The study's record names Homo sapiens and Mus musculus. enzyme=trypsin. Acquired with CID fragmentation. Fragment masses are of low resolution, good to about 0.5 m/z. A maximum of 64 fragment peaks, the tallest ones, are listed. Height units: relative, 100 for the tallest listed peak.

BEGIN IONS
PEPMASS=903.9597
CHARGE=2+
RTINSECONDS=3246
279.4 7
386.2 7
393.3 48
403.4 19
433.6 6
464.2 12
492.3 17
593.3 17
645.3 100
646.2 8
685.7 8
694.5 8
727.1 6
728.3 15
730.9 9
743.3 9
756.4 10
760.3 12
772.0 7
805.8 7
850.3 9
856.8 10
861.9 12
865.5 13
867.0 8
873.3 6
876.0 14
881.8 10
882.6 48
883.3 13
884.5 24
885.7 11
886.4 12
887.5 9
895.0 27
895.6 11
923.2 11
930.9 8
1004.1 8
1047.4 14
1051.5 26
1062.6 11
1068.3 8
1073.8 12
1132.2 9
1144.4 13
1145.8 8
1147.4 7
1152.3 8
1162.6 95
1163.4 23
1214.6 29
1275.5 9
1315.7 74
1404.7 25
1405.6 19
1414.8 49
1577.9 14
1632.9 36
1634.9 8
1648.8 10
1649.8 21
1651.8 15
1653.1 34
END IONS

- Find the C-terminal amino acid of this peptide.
  The residue is arginine (R).

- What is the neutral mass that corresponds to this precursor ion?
  In daltons, 1805.905, from (m/z − 1.00728) × 2.

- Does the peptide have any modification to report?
  Yes, namely a TMT 6/10/11-plex tag on the N-terminus.

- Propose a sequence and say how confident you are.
  (tmt)-YVTYQYDLELDR
P(correct): 0.99

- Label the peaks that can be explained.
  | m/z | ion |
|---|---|
| 386.2 | y(3)-NH3 |
| 393.3 | b(1) |
| 403.4 | y(3) |
| 464.2 | a(2) |
| 492.3 | b(2) |
| 593.3 | b(3) |
| 645.3 | y(5) |
| 646.2 | y(5) M+1 |
| 756.4 | b(4) |
| 760.3 | y(6) |
| 884.5 | b(5) |
| 885.7 | b(5) M+1 |
| 895.0 | precursor-H2O²⁺ |
| 1051.5 | y(8) |
| 1162.6 | b(7) |
| 1163.4 | b(7) M+1 |
| 1214.6 | y(9) |
| 1315.7 | y(10) |
| 1404.7 | b(9) |
| 1405.6 | b(9) M+1 |
| 1414.8 | y(11) |
| 1632.9 | b(11) |

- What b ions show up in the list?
  b1, b2, b3, b4, b5, b7, b9 and b11.